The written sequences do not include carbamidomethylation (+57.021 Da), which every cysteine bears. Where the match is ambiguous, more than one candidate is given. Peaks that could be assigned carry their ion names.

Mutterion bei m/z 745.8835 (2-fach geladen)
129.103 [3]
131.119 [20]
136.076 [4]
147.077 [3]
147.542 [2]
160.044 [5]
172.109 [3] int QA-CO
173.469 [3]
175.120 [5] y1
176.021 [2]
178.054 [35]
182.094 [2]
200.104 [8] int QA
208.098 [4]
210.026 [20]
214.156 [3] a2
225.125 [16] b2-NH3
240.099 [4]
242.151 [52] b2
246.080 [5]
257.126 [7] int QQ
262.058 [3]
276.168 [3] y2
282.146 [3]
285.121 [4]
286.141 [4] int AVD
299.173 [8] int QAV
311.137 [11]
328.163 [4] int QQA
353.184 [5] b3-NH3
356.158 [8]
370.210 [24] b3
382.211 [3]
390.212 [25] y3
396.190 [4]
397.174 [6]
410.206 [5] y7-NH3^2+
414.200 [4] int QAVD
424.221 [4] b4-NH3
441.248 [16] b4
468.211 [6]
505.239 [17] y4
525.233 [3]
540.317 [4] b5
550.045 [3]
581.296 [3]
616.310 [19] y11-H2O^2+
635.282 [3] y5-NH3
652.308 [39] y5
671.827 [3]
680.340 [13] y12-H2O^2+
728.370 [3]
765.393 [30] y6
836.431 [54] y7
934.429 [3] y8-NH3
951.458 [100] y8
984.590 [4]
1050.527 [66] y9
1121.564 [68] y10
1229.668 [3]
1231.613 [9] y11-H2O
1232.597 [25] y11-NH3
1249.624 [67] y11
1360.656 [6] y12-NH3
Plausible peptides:
  LQQAVDALFDNTR - very strong
Mods: none
Chemical formula: C64H103N19O22
Theoretical neutral mass: 1489.7525 Da
Precursor mass error: -0.0 ppm
Share of listed intensity explained: 80%
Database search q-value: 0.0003
Taxon: Kuenenia stuttgartiensis
Measured neutral mass: 1489.752 Da
Specificity: one end was not made by the enzyme
Order taken from the database: L1-Q2

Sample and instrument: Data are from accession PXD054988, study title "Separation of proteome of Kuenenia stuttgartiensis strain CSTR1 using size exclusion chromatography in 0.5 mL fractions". Taxonomy: Candidatus Kuenenia stuttgartensis. The sample was digested using trypsin. Acquired on Orbitrap Fusion with HCD.